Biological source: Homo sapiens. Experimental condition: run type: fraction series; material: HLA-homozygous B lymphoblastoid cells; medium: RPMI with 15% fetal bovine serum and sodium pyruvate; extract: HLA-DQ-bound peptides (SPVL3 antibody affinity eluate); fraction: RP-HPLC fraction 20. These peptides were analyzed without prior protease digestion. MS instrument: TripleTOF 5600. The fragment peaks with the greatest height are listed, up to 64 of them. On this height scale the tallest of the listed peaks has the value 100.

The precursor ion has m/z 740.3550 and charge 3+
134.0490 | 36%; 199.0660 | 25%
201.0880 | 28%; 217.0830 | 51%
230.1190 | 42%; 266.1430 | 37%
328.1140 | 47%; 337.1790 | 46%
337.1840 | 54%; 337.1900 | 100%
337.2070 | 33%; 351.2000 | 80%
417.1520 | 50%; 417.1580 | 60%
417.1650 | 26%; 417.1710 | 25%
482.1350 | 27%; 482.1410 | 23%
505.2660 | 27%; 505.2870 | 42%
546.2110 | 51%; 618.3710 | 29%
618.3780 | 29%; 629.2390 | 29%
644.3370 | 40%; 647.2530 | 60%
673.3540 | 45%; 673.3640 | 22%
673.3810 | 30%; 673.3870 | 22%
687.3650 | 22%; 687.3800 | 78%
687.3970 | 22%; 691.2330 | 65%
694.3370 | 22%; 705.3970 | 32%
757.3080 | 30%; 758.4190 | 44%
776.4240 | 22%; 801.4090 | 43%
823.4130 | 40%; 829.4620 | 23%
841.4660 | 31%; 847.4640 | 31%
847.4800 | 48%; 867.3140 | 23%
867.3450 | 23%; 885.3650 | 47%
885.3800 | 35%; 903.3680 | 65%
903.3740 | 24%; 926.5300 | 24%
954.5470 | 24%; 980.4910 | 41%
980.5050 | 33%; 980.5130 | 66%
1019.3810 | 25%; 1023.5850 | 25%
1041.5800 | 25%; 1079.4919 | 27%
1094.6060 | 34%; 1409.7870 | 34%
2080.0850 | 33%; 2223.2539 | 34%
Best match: [+42.0106]-SSEAETQQPPAAPPAAPALSAAD [fairly confident]
Calculated monoisotopic mass: 2218.0390 Da
Precursor mass error: +1.9 ppm
Intensity explained: 20%
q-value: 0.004
Source protein: Y-box-binding protein 1 (YBX1, P67809)
Stretches of unproven order: S1-S2, E3-A4, P9-A12, P13-A16, P17-D23
Marked peaks:
134.0490 | 36% <none>; 199.0660 | 25% <none>
201.0880 | 28% <none>; 217.0830 | 51% <b2>
230.1190 | 42% <none>; 266.1430 | 37% <none>
328.1140 | 47% <b3-H2O>; 337.1790 | 46% <none>
337.1840 | 54% <none>; 337.1900 | 100% <none>
337.2070 | 33% <none>; 351.2000 | 80% <none>
417.1520 | 50% <none>; 417.1580 | 60% <none>
417.1650 | 26% <b4>; 417.1710 | 25% <none>
482.1350 | 27% <none>; 482.1410 | 23% <none>
505.2660 | 27% <none>; 505.2870 | 42% <none>
546.2110 | 51% <b5>; 618.3710 | 29% <none>
618.3780 | 29% <none>; 629.2390 | 29% <b6-H2O>
644.3370 | 40% <y7>; 647.2530 | 60% <b6>
673.3540 | 45% <none>; 673.3640 | 22% <none>
673.3810 | 30% <none>; 673.3870 | 22% <none>
687.3650 | 22% <none>; 687.3800 | 78% <none>
687.3970 | 22% <none>; 691.2330 | 65% <none>
694.3370 | 22% <none>; 705.3970 | 32% <none>
757.3080 | 30% <b7-H2O>; 758.4190 | 44% <none>
776.4240 | 22% <none>; 801.4090 | 43% <none>
823.4130 | 40% <none>; 829.4620 | 23% <none>
841.4660 | 31% <none>; 847.4640 | 31% <none>
847.4800 | 48% <none>; 867.3140 | 23% <none>
867.3450 | 23% <none>; 885.3650 | 47% <b8-H2O>
885.3800 | 35% <none>; 903.3680 | 65% <b8>
903.3740 | 24% <none>; 926.5300 | 24% <none>
954.5470 | 24% <none>; 980.4910 | 41% <none>
980.5050 | 33% <y11>; 980.5130 | 66% <none>
1019.3810 | 25% <none>; 1023.5850 | 25% <none>
1041.5800 | 25% <none>; 1079.4919 | 27% <none>
1094.6060 | 34% <none>; 1409.7870 | 34% <none>
2080.0850 | 33% <none>; 2223.2539 | 34% <none>